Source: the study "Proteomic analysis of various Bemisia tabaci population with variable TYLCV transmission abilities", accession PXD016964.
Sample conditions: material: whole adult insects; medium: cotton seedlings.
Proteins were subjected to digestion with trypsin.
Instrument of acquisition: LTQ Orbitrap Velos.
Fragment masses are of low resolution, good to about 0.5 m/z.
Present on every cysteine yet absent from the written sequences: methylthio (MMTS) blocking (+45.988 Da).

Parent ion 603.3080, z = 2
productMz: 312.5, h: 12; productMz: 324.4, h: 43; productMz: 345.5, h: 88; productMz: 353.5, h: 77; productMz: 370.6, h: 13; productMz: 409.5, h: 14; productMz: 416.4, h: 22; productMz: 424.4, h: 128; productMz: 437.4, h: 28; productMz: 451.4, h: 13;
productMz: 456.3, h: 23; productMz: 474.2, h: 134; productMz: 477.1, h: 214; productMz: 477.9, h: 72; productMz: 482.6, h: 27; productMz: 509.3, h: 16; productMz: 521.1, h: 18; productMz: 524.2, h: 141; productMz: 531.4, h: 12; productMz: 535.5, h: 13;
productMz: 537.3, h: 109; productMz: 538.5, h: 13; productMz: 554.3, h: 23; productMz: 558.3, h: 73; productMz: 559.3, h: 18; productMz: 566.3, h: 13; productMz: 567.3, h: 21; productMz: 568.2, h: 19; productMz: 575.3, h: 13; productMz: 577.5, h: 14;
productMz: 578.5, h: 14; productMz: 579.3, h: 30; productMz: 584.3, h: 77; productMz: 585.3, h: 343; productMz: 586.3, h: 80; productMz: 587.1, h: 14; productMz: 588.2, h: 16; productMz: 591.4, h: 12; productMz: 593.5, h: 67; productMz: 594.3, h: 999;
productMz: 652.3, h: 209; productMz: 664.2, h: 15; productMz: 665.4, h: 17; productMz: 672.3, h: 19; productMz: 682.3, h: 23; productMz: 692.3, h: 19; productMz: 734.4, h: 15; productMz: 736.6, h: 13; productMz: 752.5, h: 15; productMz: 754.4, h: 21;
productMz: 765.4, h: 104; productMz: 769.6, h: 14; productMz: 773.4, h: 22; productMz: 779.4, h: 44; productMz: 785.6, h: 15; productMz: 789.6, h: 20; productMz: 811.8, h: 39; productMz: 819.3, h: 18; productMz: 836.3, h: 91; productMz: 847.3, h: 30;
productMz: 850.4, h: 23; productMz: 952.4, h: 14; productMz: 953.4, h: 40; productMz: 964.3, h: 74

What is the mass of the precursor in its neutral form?
Using (m/z − 1.00728) × 2, the mass is 1204.601 Da.

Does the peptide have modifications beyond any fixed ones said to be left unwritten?
The answer is no.

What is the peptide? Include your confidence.
QLQALQSLCR [confident]

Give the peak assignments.
437.4: y3
524.2: y4
652.3: y5
765.4: y6
836.3: y7
964.3: y8
554.3: b5
682.3: b6
424.4: b4-NH3
537.3: b5-NH3
594.3: p-H2O++
538.5: b5-NH3 13C

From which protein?
Alpha-taxilin (BEMITA_LOCUS9679, A0A9P0C5W7), residues 431 to 440.